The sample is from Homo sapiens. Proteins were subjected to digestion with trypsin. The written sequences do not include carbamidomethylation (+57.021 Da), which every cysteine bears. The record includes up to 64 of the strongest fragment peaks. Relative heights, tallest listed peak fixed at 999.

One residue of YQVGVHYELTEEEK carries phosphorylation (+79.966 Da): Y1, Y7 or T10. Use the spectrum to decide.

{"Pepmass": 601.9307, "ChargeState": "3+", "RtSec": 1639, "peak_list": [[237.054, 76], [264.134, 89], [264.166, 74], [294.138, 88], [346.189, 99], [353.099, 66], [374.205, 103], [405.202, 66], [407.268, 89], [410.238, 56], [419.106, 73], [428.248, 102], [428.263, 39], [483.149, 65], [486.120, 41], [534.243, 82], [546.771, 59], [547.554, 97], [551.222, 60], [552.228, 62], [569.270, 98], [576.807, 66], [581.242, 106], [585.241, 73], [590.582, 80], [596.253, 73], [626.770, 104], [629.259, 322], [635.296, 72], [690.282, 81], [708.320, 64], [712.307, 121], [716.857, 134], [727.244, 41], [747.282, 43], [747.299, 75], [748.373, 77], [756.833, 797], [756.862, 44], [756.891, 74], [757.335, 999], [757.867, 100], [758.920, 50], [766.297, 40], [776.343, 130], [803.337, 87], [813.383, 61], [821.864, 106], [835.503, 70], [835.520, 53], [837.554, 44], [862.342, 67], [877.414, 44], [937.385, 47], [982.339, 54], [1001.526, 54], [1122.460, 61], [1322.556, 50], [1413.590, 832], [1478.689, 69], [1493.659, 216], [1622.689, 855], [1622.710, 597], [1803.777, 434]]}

The ion evidence from y_5+ at 635.296, y_6+ at 748.373 and y_7+ at 877.414 matches a modified Y7 and not a modification on T10. The ions y_9++ at 629.259, y_12++ at 756.833 and y_11+ at 1413.590 fit Y7 and not Y1. The site is Y7, and the peptide is written YQVGVHY[Phospho]ELTEEEK.

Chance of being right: 99%
Fragment annotation: 757.335: y_12++ 13C, 1413.590: y_11+, 756.833: y_12++, 1622.710: y_13-H2O+, 629.259: y_9++, 626.770: b_10-H2O++, 569.270: prec-H3PO4+++, 264.134: a_2+, 534.243: y_4+, 748.373: y_6+, 596.253: prec-NH3+++, 635.296: y_5+, 405.202: y_3+, 877.414: y_7+